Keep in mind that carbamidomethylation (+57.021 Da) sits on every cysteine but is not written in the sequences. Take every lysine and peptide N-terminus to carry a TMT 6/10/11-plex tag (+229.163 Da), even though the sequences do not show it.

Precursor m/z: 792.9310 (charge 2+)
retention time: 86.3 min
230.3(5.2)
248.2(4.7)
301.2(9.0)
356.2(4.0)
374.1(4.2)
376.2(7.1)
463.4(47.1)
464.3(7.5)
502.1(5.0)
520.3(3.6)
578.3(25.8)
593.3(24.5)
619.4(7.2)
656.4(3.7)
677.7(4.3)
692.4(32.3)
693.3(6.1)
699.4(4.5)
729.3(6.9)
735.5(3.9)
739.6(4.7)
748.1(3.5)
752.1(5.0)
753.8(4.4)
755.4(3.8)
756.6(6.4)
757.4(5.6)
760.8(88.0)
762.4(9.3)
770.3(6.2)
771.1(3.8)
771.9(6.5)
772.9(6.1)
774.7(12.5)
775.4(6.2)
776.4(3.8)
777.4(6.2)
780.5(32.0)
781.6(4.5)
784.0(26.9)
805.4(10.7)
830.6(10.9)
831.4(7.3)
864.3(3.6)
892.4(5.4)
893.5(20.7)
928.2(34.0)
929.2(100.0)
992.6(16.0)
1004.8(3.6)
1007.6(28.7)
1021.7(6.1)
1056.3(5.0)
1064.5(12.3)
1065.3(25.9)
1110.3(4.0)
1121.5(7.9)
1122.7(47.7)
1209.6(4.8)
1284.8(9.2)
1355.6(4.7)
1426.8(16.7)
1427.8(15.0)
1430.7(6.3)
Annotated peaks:
- y_1+, 376.2
- y_2+, 463.4
- y_3+, 578.3
- y_5+, 780.5
- y_6+, 893.5
- y_7+, 992.6
- y_8+, 1121.5
- y_9+, 1284.8
- b_1+, 301.2
- b_3+, 593.3
- b_4+, 692.4
- b_5+, 805.4
- b_6+, 892.4
- b_7+, 1007.6
- b_8+, 1122.7
- b_9+, 1209.6
- y_5-H2O+, 762.4
- a_5+, 777.4
- precursor-H2O++, 784.0
- y_5+ M+1, 781.6
Rank 1: AYEVLSDDSK
Chance of being right: 99%
Mods: only the fixed ones
Precursor mass error: +1.6 ppm
Backbone bonds with an ion: 9 of 9
Protein: DnaJ shv (PAPYR_5254, A0ABQ8UJH6)
Position in protein: 65-74
Neutral mass: 1583.847 Da

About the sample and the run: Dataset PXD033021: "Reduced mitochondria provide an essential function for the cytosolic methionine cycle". organism=Paratrimastix pyriformis. Sample conditions: material: cells; tmt channels: differential centrifugation subcellular fractions (LOPIT). Proteins were digested with trypsin. Fragmentation: CID; instrument: Orbitrap Fusion. Low-resolution MS/MS; allow 0.5 m/z on fragment masses.